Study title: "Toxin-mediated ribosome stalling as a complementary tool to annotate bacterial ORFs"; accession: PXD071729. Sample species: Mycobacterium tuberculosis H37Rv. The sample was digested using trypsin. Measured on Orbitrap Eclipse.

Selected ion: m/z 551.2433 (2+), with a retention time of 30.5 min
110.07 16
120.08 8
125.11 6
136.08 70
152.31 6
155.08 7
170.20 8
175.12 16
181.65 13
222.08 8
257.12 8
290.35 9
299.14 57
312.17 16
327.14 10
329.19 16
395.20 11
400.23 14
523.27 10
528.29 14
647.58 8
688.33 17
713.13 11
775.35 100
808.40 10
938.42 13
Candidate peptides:
1. YYSC(+57.02)QAPGR (99%)
Modified residues: carbamidomethylation on C4; Chemical formula: C47H68N14O15S; Theoretical neutral mass: 1100.4709 Da; Mass error: +1.0 ppm; Explained intensity: 73%; Bond coverage: 7 of 8; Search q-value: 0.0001; Protein's organism: Mycobacterium tuberculosis; Measured neutral mass: 1100.472 Da; Stretches of unproven order: P7-G8
Fragment ions:
- imm. Y, 136.08
- internal-PG, 155.08
- y1+, 175.12
- a2+, 299.14
- y3-NH3+, 312.17
- b2+, 327.14
- y3+, 329.19
- y4+, 400.23
- y5+, 528.29
- y6+, 688.33
- y7+, 775.35
- y8+, 938.42